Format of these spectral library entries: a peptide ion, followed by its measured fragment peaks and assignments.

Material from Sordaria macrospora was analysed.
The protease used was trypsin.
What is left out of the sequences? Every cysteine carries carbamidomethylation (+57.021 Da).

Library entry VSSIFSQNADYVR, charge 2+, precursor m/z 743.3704
[
m/z=120.081; ab=111; assignment=imm F
m/z=129.102; ab=29
m/z=136.076; ab=16; assignment=imm Y
m/z=155.118; ab=36
m/z=159.092; ab=21
m/z=159.113; ab=59; assignment=a2
m/z=169.097; ab=52; assignment=b2-H2O
m/z=173.128; ab=144; assignment=int(SI-CO)
m/z=175.119; ab=111; assignment=y1
m/z=187.108; ab=92; assignment=b2
m/z=201.123; ab=49; assignment=int(SI)
m/z=207.112; ab=12; assignment=int(FS-CO)
m/z=211.108; ab=20
m/z=216.098; ab=16; assignment=int(SQ)
m/z=219.149; ab=13
m/z=233.164; ab=27
m/z=235.108; ab=23; assignment=int(FS)
m/z=238.118; ab=125
m/z=247.144; ab=25
m/z=256.129; ab=399; assignment=b3-H2O
m/z=270.144; ab=81; assignment=int(SSI-H2O)
m/z=274.139; ab=75; assignment=b3
m/z=274.187; ab=41; assignment=y2
m/z=288.155; ab=57; assignment=int(SSI)
m/z=299.062; ab=18
m/z=301.791; ab=16
m/z=323.207; ab=24
m/z=330.180; ab=25; assignment=int(SIF-H2O)
m/z=341.218; ab=83
m/z=348.192; ab=24; assignment=int(SIF)
m/z=351.204; ab=14
m/z=359.228; ab=78; assignment=a4
m/z=369.213; ab=98; assignment=b4-H2O
m/z=385.187; ab=15
m/z=387.222; ab=22; assignment=b4
m/z=403.198; ab=24
m/z=407.229; ab=17
m/z=417.213; ab=18
m/z=435.224; ab=32; assignment=int(SSIF)
m/z=437.250; ab=174; assignment=y3
m/z=453.197; ab=13
m/z=506.295; ab=16
m/z=521.311; ab=27
m/z=538.215; ab=22
m/z=539.217; ab=37
m/z=552.280; ab=85; assignment=y4
m/z=623.314; ab=98; assignment=y5
m/z=720.325; ab=26; assignment=y6-NH3
m/z=737.358; ab=240; assignment=y6
m/z=834.394; ab=32
m/z=847.404; ab=23; assignment=y7-H2O
m/z=848.394; ab=71; assignment=y7-NH3
m/z=865.416; ab=210; assignment=y7
m/z=934.449; ab=33
m/z=935.423; ab=49; assignment=y8-NH3
m/z=952.449; ab=807; assignment=y8
m/z=953.437; ab=32
m/z=1081.504; ab=66; assignment=y9-H2O
m/z=1082.485; ab=65; assignment=y9-NH3
m/z=1099.514; ab=999; assignment=y9
m/z=1117.473; ab=14
m/z=1212.601; ab=95; assignment=y10
m/z=1299.632; ab=108; assignment=y11
m/z=1386.674; ab=49; assignment=y12
]
Certainty: 99%

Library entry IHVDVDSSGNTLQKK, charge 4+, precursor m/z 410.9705
[
m/z=120.081; ab=92
m/z=127.050; ab=43; assignment=int(SG-H2O)
m/z=129.066; ab=69
m/z=129.102; ab=450; assignment=y1-H2O
m/z=130.050; ab=36
m/z=130.086; ab=171; assignment=y1-NH3
m/z=136.076; ab=93
m/z=145.061; ab=43; assignment=int(SG)
m/z=147.076; ab=108; assignment=int(SS-CO)
m/z=147.113; ab=202; assignment=y1
m/z=157.060; ab=101; assignment=int(SS-H2O)
m/z=159.077; ab=37
m/z=166.061; ab=194
m/z=169.097; ab=29
m/z=175.071; ab=162; assignment=int(SS)
m/z=175.119; ab=66
m/z=185.056; ab=37; assignment=int(DS-H2O)
m/z=185.165; ab=70
m/z=187.108; ab=43; assignment=int(VD-CO)
m/z=201.123; ab=63
m/z=203.066; ab=35; assignment=int(DS)
m/z=209.140; ab=49; assignment=int(HV-CO)
m/z=213.160; ab=42
m/z=215.102; ab=55; assignment=int(VD)
m/z=215.139; ab=41; assignment=int(TL)
m/z=223.155; ab=60; assignment=a2
m/z=233.128; ab=40; assignment=b4++
m/z=237.134; ab=59; assignment=int(HV)
m/z=239.149; ab=92
m/z=240.133; ab=105
m/z=244.092; ab=47
m/z=251.150; ab=700; assignment=b2
m/z=275.207; ab=154; assignment=y2
m/z=334.150; ab=69
m/z=343.135; ab=46
m/z=350.219; ab=220; assignment=b3
m/z=352.162; ab=251; assignment=int(HVD)
m/z=373.275; ab=53
m/z=379.227; ab=137
m/z=380.157; ab=59
m/z=385.255; ab=100; assignment=y3-H2O
m/z=386.239; ab=121; assignment=y3-NH3
m/z=395.237; ab=42
m/z=403.264; ab=102; assignment=y3
m/z=429.746; ab=39
m/z=451.232; ab=56; assignment=int(HVDV)
m/z=465.245; ab=999; assignment=b4
m/z=467.240; ab=154
m/z=482.267; ab=30
m/z=516.350; ab=153; assignment=y4
m/z=536.324; ab=228
m/z=555.351; ab=44
m/z=564.315; ab=332; assignment=b5
m/z=603.368; ab=45
m/z=617.398; ab=217; assignment=y5
m/z=679.343; ab=103; assignment=b6
m/z=731.437; ab=136; assignment=y6
m/z=771.434; ab=62; assignment=y7-NH3
m/z=788.463; ab=416; assignment=y7
m/z=875.493; ab=388; assignment=y8
m/z=957.444; ab=105
m/z=962.525; ab=311; assignment=y9
m/z=1059.547; ab=182; assignment=y10-H2O
m/z=1077.550; ab=94; assignment=y10
]
Certainty: 99%

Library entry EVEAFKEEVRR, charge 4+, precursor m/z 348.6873
[
m/z=102.054; ab=263; assignment=a1
m/z=110.072; ab=98
m/z=120.081; ab=518; assignment=imm F
m/z=126.436; ab=22
m/z=126.466; ab=36
m/z=126.485; ab=16
m/z=129.102; ab=322
m/z=132.081; ab=39
m/z=138.092; ab=64
m/z=140.287; ab=18
m/z=146.010; ab=17
m/z=155.082; ab=55
m/z=155.118; ab=48
m/z=156.077; ab=13
m/z=158.060; ab=27
m/z=159.092; ab=78
m/z=164.136; ab=17
m/z=170.060; ab=89
m/z=173.092; ab=63
m/z=175.119; ab=199; assignment=y1
m/z=183.077; ab=52
m/z=183.113; ab=999
m/z=191.117; ab=146
m/z=201.123; ab=74; assignment=a2
m/z=211.108; ab=107; assignment=b2-H2O
m/z=215.648; ab=246; assignment=y3++
m/z=229.119; ab=27; assignment=b2
m/z=276.170; ab=35; assignment=int(FK)
m/z=288.204; ab=34
m/z=301.842; ab=47
m/z=343.209; ab=59
m/z=345.529; ab=20; assignment=y8+++
m/z=382.540; ab=44
m/z=400.225; ab=27; assignment=y6-NH3++
m/z=472.295; ab=23
m/z=482.271; ab=196; assignment=y7++
m/z=514.265; ab=33; assignment=int(EEVR)
m/z=517.787; ab=43; assignment=y8++
m/z=573.308; ab=30; assignment=y9-H2O++
m/z=688.370; ab=265; assignment=y5
m/z=816.467; ab=388; assignment=y6
m/z=867.712; ab=29
m/z=1024.583; ab=36
]
Certainty: 99%